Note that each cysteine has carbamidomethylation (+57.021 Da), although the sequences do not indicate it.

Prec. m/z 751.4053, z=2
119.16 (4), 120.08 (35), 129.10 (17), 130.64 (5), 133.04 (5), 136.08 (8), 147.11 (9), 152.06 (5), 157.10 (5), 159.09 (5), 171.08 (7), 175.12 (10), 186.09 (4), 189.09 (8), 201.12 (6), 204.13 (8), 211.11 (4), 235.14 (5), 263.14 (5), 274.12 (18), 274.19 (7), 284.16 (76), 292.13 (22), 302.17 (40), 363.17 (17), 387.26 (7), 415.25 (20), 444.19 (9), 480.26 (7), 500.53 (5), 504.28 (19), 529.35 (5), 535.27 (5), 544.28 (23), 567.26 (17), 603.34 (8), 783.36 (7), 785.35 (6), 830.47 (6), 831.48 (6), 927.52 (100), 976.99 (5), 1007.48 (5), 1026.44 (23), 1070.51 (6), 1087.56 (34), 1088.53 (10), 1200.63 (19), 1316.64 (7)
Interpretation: TSIICPGAVVSNVGK
Match confidence: 99%
Molecular formula: C64H112N18O21S; Theoretical neutral mass: 1500.7970 Da; Error: -0.6 ppm; Bond coverage: 9 of 14; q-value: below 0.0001; Protein match: Dehydrogenase/reductase SDR family member 7 (TRIADDRAFT_30118, B3S6T5); Position in protein: 223-237; Measured neutral mass: 1500.796 Da
Explained peaks:
927.52,y10
284.16,b3-H2O
302.17,b3
1087.56,y11
544.28,y11^2
415.25,b4
504.28,y5
274.12,int(IC)
129.10,y1-H2O
147.11,y1
189.09,b2
204.13,y2
603.34,y6
171.08,b2-H2O
387.26,a4
201.12,int(SI)
831.48,y9+i
830.47,y9
133.04,imm(C(cam))
157.10,int(VG)
535.27,y11-H2O^2

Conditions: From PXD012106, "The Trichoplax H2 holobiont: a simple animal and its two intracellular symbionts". Origin (species): Trichoplax sp. H2. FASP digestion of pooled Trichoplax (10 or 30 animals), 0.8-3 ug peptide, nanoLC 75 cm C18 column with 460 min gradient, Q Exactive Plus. Experimental condition: material: whole animals. Enzyme: trypsin. Frag. method: HCD.